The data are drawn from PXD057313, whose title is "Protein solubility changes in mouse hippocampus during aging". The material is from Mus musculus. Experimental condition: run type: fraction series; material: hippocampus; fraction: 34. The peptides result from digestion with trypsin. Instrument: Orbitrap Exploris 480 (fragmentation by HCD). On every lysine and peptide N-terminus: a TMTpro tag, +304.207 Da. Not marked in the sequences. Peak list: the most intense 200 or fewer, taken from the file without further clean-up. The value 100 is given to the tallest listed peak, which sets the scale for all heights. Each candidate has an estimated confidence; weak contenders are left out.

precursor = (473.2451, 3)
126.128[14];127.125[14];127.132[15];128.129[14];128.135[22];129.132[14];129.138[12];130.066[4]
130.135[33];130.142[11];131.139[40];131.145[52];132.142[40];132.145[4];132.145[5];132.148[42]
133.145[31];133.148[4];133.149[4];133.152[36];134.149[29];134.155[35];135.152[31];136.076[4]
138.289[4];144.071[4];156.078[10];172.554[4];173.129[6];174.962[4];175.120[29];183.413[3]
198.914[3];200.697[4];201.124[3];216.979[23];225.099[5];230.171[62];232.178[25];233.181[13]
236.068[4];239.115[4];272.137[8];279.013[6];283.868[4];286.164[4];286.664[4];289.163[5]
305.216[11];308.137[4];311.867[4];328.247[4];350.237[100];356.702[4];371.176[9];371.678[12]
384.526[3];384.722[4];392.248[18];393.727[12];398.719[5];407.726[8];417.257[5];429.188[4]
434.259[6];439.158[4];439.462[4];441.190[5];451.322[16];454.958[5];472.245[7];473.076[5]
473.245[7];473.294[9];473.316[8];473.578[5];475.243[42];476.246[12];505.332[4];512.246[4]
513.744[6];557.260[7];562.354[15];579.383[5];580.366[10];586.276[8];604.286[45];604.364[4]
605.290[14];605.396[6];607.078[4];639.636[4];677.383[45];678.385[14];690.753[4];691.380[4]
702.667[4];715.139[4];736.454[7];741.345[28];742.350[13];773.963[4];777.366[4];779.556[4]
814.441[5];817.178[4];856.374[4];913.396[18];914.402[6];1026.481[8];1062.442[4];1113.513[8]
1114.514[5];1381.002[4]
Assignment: SLGDHEWNR
Assignment confidence: high
Modifications: only the fixed ones
Elemental formula: C55[13C]7H93N17[15N]2O19
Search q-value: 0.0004
Protein match: Liprin-alpha-2 (Ppfia2, Q8BSS9)
Residues: 594-602
Neutral mass: 1416.713 Da
Fragment ions:
m/z 126.128: reporter ion
m/z 127.125: reporter ion
m/z 127.132: reporter ion
m/z 128.129: reporter ion
m/z 128.135: reporter ion
m/z 129.132: reporter ion
m/z 129.138: reporter ion
m/z 130.135: reporter ion
m/z 130.142: reporter ion
m/z 131.139: reporter ion
m/z 131.145: reporter ion
m/z 132.142: reporter ion
m/z 132.145: reporter ion
m/z 132.145: reporter ion
m/z 132.148: reporter ion
m/z 133.145: reporter ion
m/z 133.148: reporter ion
m/z 133.149: reporter ion
m/z 133.152: reporter ion
m/z 134.149: reporter ion
m/z 134.155: reporter ion
m/z 135.152: reporter ion
m/z 175.120: y1
m/z 272.137: y2-NH3
m/z 289.163: y2
m/z 305.216: cleaved tag
m/z 371.176: y5²⁺
m/z 392.248: b1
m/z 398.719: b5-H2O²⁺
m/z 407.726: b5²⁺
m/z 439.158: GDHE internal
m/z 473.245: precursor³⁺
m/z 473.578: precursor³⁺+i
m/z 475.243: y3
m/z 476.246: y3+i
m/z 505.332: b2
m/z 513.744: y8²⁺
m/z 562.354: b3
m/z 586.276: y4-H2O
m/z 604.286: y4
m/z 605.290: y4+i
m/z 677.383: b4
m/z 678.385: b4+i
m/z 741.345: y5
m/z 742.350: y5+i
m/z 814.441: b5
m/z 856.374: y6
m/z 913.396: y7
m/z 914.402: y7+i
m/z 1026.481: y8